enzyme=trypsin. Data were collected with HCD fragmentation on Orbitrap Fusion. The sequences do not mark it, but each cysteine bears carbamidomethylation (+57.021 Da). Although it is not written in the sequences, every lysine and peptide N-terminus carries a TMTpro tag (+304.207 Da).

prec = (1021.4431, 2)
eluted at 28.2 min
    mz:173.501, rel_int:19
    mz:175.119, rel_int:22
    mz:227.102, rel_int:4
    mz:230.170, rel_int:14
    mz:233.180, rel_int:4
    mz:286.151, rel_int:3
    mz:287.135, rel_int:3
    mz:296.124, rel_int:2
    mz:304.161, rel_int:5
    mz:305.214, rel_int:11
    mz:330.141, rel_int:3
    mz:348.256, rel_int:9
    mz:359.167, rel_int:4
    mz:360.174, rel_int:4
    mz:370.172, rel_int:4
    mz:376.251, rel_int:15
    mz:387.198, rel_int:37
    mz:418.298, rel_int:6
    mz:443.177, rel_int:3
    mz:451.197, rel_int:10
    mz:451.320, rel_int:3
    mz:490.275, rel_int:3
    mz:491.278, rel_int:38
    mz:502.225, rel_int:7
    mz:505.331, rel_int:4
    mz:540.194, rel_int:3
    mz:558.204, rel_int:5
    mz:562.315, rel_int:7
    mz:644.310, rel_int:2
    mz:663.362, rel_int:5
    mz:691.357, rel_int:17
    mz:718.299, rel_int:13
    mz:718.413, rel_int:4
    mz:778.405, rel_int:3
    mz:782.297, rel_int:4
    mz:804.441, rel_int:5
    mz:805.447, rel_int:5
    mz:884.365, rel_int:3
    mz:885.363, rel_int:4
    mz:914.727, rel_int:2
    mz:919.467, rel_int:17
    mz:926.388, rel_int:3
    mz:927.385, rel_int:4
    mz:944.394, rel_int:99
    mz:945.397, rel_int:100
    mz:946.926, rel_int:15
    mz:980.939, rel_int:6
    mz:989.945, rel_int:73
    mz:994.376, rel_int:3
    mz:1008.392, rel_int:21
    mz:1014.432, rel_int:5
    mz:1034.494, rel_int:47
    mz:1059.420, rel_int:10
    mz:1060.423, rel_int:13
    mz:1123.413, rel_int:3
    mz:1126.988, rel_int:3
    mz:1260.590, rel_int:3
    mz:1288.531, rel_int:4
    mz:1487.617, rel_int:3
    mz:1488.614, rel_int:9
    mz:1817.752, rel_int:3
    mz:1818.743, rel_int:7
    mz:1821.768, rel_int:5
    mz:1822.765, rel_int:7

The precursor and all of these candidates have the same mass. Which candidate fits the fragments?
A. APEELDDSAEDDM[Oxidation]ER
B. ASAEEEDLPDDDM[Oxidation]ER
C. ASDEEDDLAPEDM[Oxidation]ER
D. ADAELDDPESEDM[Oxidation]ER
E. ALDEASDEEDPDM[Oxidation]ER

The answer is D, ADAELDDPESEDM[Oxidation]ER.

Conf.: high
Ion assignments: 175.119 y1 | 286.151 y2-18 | 287.135 y2-17 | 304.161 y2 | 305.214 whole tag | 348.256 a1 | 376.251 b1 | 387.198 y3-64 | 443.177 internal PESE | 451.197 y3 | 491.278 b2 | 502.225 y4-64 | 558.204 internal PESED | 562.315 b3 | 663.362 a4 | 691.357 b4 | 718.299 y6-64 | 782.297 y6 | 804.441 b5 | 805.447 b5 M+1 | 919.467 b6 | 944.394 y8-64 | 945.397 y8-64 M+1 | 1008.392 y8 | 1034.494 b7 | 1059.420 y9-64 | 1060.423 y9-64 M+1 | 1123.413 y9 | 1260.590 b9 | 1487.617 y13-64